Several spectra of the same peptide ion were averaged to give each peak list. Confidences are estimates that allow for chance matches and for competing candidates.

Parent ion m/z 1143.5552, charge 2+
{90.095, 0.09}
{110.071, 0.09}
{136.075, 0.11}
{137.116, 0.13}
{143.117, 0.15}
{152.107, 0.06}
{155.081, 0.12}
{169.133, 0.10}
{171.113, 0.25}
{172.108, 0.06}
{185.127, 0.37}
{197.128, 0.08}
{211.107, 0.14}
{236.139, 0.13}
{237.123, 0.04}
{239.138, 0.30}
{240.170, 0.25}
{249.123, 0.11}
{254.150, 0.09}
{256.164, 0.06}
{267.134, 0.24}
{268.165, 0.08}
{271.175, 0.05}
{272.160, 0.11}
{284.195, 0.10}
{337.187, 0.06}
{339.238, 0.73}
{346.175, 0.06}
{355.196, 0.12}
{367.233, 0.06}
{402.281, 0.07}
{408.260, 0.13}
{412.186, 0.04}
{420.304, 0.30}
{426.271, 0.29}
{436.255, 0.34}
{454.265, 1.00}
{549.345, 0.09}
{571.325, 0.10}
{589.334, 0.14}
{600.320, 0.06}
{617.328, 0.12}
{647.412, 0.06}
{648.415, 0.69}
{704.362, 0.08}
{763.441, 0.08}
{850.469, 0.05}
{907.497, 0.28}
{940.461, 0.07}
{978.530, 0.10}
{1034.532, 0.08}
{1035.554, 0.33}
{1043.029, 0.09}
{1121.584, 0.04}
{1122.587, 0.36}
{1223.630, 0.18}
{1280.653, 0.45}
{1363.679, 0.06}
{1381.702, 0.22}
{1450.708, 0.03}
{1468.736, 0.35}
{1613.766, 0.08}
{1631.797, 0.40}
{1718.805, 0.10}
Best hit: VAMLS(cam)YSTGTSGAGSDVEK(cam)VR(cam)
Posterior probability: 0.30
Runners-up: VAM(cam)LS(cam)YSTGTSGAGSDVEKVR(cam), probability 0.10; VAMLS(cam)YSTGTSGAGSD(cam)VEKVR(cam), probability 0.10; VAMLS(cam)YSTGTSGAGSDVE(cam)KVR(cam), probability 0.05
Peak labels, assuming the first: 171.113 is b2; 704.362 is b6-H2O; 143.117 is a2; 136.075 is imm Y

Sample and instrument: The sample analysed here came from Escherichia coli. Method used for fragmentation: HCD.